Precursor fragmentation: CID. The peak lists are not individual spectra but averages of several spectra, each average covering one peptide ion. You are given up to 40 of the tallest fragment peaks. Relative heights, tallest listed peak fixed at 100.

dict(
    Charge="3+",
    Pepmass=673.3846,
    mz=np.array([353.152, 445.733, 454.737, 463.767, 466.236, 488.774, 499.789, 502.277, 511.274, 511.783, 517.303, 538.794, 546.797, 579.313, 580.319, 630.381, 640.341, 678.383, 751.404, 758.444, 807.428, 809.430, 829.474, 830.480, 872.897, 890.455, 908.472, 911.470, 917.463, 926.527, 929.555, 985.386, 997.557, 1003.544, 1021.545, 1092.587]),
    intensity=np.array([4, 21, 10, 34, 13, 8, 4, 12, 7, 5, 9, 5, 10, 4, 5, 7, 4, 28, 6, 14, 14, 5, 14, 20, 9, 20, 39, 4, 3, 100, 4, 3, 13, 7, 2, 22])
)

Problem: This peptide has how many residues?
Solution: 18 residues long.

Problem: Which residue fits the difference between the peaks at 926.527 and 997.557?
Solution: The gap is 71.030, which matches alanine (A), residue mass 71.037.

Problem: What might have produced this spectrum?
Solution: SQHILVETIAPAQLQTIR
ID confidence: high

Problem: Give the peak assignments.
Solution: 517.30 [y4] | 630.38 [y5] | 758.44 [y6] | 829.47 [y7] | 926.53 [y8] | 463.77 [y8++] | 997.56 [y9] | 353.15 [b3] | 466.24 [b4] | 579.31 [b5] | 678.38 [b6] | 807.43 [b7] | 908.47 [b8] | 454.74 [b8++] | 1021.55 [b9] | 511.27 [b9++] | 1092.59 [b10] | 546.80 [b10++] | 751.40 [b14++] | 890.46 [b8-H2O] | 445.73 [b8-H2O++] | 1003.54 [b9-H2O] | 502.28 [b9-H2O++] | 511.78 [b9++ isotope]

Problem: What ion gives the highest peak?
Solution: m/z 926.527 is y8: the last 8 residues (PAQLQTIR), charge 1+.

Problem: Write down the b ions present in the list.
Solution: b3, b4, b5, b6, b7, b8, b9, b10 and b14.